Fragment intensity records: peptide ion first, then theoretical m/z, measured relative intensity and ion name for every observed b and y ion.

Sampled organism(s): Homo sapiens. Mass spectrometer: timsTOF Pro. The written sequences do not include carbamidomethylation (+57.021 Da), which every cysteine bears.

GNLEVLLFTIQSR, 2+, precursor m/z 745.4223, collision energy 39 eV
1) m/z: 390.210 rel_int: 57 annotation: y3
2) m/z: 414.198 rel_int: 33 annotation: b4
3) m/z: 503.294 rel_int: 47 annotation: y4
4) m/z: 513.267 rel_int: 38 annotation: b5
5) m/z: 604.341 rel_int: 100 annotation: y5
6) m/z: 626.351 rel_int: 25 annotation: b6
7) m/z: 739.435 rel_int: 40 annotation: b7
8) m/z: 751.410 rel_int: 61 annotation: y6
9) m/z: 864.494 rel_int: 44 annotation: y7
10) m/z: 977.578 rel_int: 36 annotation: y8
11) m/z: 987.551 rel_int: 38 annotation: b9
12) m/z: 1076.646 rel_int: 9 annotation: y9
13) m/z: 1205.689 rel_int: 25 annotation: y10

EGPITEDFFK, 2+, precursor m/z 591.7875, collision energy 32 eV
1) m/z: 284.124 rel_int: 77 annotation: b3
2) m/z: 294.181 rel_int: 41 annotation: y2
3) m/z: 397.208 rel_int: 59 annotation: b4
4) m/z: 441.250 rel_int: 87 annotation: y3
5) m/z: 556.277 rel_int: 44 annotation: y4
6) m/z: 685.319 rel_int: 60 annotation: y5
7) m/z: 786.367 rel_int: 100 annotation: y6
8) m/z: 899.451 rel_int: 30 annotation: y7
9) m/z: 996.504 rel_int: 29 annotation: y8
10) m/z: 1036.462 rel_int: 37 annotation: b9
11) m/z: 1053.525 rel_int: 40 annotation: y9

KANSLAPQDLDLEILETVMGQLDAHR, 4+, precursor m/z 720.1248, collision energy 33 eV
1) m/z: 498.242 rel_int: 57 annotation: y4
2) m/z: 564.285 rel_int: 25 annotation: y10++
3) m/z: 585.336 rel_int: 37 annotation: b6
4) m/z: 682.388 rel_int: 35 annotation: b7
5) m/z: 685.348 rel_int: 46 annotation: y12++
6) m/z: 739.385 rel_int: 41 annotation: y6
7) m/z: 741.890 rel_int: 53 annotation: y13++
8) m/z: 796.406 rel_int: 36 annotation: y7
9) m/z: 806.412 rel_int: 49 annotation: y14++
10) m/z: 810.447 rel_int: 45 annotation: b8
11) m/z: 811.443 rel_int: 30 annotation: b15++
12) m/z: 920.467 rel_int: 49 annotation: y16++
13) m/z: 925.474 rel_int: 39 annotation: b9
14) m/z: 926.489 rel_int: 66 annotation: b17++
15) m/z: 927.447 rel_int: 39 annotation: y8
16) m/z: 1026.515 rel_int: 31 annotation: y9
17) m/z: 1098.552 rel_int: 100 annotation: y19++
18) m/z: 1127.563 rel_int: 47 annotation: y10
19) m/z: 1153.585 rel_int: 41 annotation: b11
20) m/z: 1256.605 rel_int: 31 annotation: y11

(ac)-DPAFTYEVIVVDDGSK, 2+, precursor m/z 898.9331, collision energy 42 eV
1) m/z: 521.220 rel_int: 100 annotation: y5
2) m/z: 574.251 rel_int: 47 annotation: b5
3) m/z: 620.289 rel_int: 43 annotation: y6
4) m/z: 719.357 rel_int: 33 annotation: y7
5) m/z: 1078.509 rel_int: 36 annotation: b9
6) m/z: 1177.578 rel_int: 51 annotation: b10
7) m/z: 1276.646 rel_int: 29 annotation: b11

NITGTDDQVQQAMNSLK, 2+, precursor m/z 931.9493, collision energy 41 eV
1) m/z: 228.134 rel_int: 50 annotation: b2
2) m/z: 260.197 rel_int: 45 annotation: y2
3) m/z: 329.182 rel_int: 32 annotation: b3
4) m/z: 347.229 rel_int: 43 annotation: y3
5) m/z: 461.272 rel_int: 33 annotation: y4
6) m/z: 592.312 rel_int: 48 annotation: y5
7) m/z: 602.278 rel_int: 17 annotation: b6
8) m/z: 663.349 rel_int: 66 annotation: y6
9) m/z: 717.305 rel_int: 43 annotation: b7
10) m/z: 791.408 rel_int: 100 annotation: y7
11) m/z: 845.364 rel_int: 33 annotation: b8
12) m/z: 919.467 rel_int: 50 annotation: y8
13) m/z: 944.432 rel_int: 18 annotation: b9
14) m/z: 1018.535 rel_int: 10 annotation: y9
15) m/z: 1072.491 rel_int: 40 annotation: b10
16) m/z: 1146.594 rel_int: 46 annotation: y10
17) m/z: 1261.620 rel_int: 13 annotation: y11
18) m/z: 1376.647 rel_int: 17 annotation: y12
19) m/z: 1635.764 rel_int: 26 annotation: y15

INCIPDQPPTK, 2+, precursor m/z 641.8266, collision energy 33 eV
1) m/z: 388.165 rel_int: 88 annotation: b3
2) m/z: 442.266 rel_int: 78 annotation: y4
3) m/z: 570.325 rel_int: 55 annotation: y5
4) m/z: 685.352 rel_int: 58 annotation: y6
5) m/z: 782.404 rel_int: 77 annotation: y7
6) m/z: 895.488 rel_int: 66 annotation: y8
7) m/z: 938.440 rel_int: 100 annotation: b8
8) m/z: 1055.519 rel_int: 67 annotation: y9